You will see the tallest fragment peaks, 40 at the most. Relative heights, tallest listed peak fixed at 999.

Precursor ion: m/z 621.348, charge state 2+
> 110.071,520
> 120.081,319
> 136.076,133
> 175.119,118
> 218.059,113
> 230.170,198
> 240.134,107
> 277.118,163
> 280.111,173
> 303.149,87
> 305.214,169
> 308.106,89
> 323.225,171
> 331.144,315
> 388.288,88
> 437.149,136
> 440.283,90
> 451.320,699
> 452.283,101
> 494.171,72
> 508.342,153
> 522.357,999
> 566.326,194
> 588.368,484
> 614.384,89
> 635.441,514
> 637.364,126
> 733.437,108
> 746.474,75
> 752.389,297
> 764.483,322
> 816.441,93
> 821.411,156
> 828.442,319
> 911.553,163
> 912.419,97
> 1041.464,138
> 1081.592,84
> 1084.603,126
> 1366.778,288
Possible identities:
* LGC[Carbamidomethyl]FEIAK[TMTpro], very high, 99%
Modified residues: carbamidomethylation on C3 and a TMTpro tag on K8 | Monoisotopic mass: 1240.6810 Da | Intensity explained: 51% | Bonds covered: 5 of 7 | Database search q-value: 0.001 | Neutral mass: 1240.681 Da | Order taken from the database: L1-C3
Matched peaks: 120.081 (Imm-F), 218.059 (int. GC[Carbamidomethyl]), 277.118 (int. FE), 280.111 (int. C[Carbamidomethyl]F-28), 303.149 (a3), 305.214 (cleaved tag), 308.106 (int. C[Carbamidomethyl]F), 331.144 (b3), 437.149 (int. C[Carbamidomethyl]FE), 451.320 (y1), 494.171 (int. GC[Carbamidomethyl]FE), 522.357 (y2), 635.441 (y3), 746.474 (y4-18), 764.483 (y4), 911.553 (y5)

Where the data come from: Organism: Rattus norvegicus. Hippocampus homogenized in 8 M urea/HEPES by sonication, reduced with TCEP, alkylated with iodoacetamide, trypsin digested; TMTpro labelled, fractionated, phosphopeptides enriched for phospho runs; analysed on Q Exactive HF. Sample details: material: hippocampus; time: young adult (8 weeks old at start); tmt mix: ethanol gavage and water gavage rats; fraction: 1. Protease for the digest: trypsin. Instrument | Q Exactive HF.